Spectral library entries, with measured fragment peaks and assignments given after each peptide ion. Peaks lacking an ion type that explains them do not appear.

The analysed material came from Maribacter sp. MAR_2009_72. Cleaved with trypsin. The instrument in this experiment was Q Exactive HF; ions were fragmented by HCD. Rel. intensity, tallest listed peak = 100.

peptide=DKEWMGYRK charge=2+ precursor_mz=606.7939
84.081 62 Imm-K-NH3
129.102 100 y1-H2O
136.074 13 Imm-Y
147.111 28 y1
226.116 42 b2-H2O
244.127 11 b2
355.158 14 b3-H2O
373.167 31 b3
523.294 12 y4
654.331 24 y5
840.404 43 y6
969.441 42 y7
Probability: 99%

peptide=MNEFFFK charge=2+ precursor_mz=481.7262
84.081 14 Imm-K-NH3
87.056 6 Imm-N
104.053 100 Imm-M
120.081 45 Imm-F
129.102 23 y1-H2O
130.086 12 y1-NH3
147.113 16 y1
229.064 8 b2-NH3
244.093 9 int NE
246.091 13 b2
267.150 5 int FF-CO
276.169 4 y2-H2O
277.118 5 int EF
294.182 25 y2
295.145 5 int FF
358.108 3 b3-NH3
391.163 15 int NEF
406.172 3 int EFF-H2O
423.236 3 y3-H2O
424.184 4 int EFF
441.250 16 y3
588.316 11 y4
699.352 4 y5-H2O
717.357 9 y5
814.375 3 y6-NH3
831.400 12 y6
Probability: 99%